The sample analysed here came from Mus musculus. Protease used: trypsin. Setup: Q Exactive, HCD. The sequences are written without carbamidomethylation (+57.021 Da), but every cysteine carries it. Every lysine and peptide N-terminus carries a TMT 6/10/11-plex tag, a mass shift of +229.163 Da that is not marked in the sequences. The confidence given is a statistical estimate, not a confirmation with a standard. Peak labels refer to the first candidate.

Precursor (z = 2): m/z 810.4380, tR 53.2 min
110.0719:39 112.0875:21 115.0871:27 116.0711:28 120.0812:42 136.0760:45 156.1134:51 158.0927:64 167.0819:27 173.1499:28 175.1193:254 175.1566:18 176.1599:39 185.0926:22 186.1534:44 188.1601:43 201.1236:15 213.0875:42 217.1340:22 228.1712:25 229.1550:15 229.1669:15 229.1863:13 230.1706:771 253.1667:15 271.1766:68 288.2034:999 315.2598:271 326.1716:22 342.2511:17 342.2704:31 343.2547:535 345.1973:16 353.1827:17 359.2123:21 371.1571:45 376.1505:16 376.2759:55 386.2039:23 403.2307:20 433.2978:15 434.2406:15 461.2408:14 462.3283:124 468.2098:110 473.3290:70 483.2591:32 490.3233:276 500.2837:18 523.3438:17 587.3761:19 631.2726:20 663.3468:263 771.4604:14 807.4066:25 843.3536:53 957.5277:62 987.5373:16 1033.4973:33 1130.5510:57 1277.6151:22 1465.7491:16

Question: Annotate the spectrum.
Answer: 112.09 = imm R-NH3, 120.08 = imm F, 136.08 = imm Y, 158.09 = y1-NH3, 167.08 = internal PS-H2O, 175.12 = y1, 185.09 = internal PS, 213.09 = internal PD, 230.17 = intact tag, 271.18 = y2-NH3, 288.20 = y2, 315.26 = a1, 326.17 = internal PDL, 343.25 = b1, 353.18 = internal PPSA, 371.16 = internal PSAD, 376.15 = internal DYP, 386.20 = y3-NH3, 403.23 = y3, 462.33 = a2, 468.21 = internal PPSAD, 483.26 = y4-NH3, 490.32 = b2, 500.28 = y4, 587.38 = b3, 631.27 = internal PPSADY, 663.35 = y5, 771.46 = b5, 957.53 = b7, 1033.50 = y9, 1130.55 = y10, 1277.62 = y11

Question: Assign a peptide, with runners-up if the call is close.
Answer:
1. LFPPSADYPDLR (very high, 99%)

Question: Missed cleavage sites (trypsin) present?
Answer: No, none.

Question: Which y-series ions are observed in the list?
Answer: y1, y2, y3, y4, y5, y9, y10 and y11.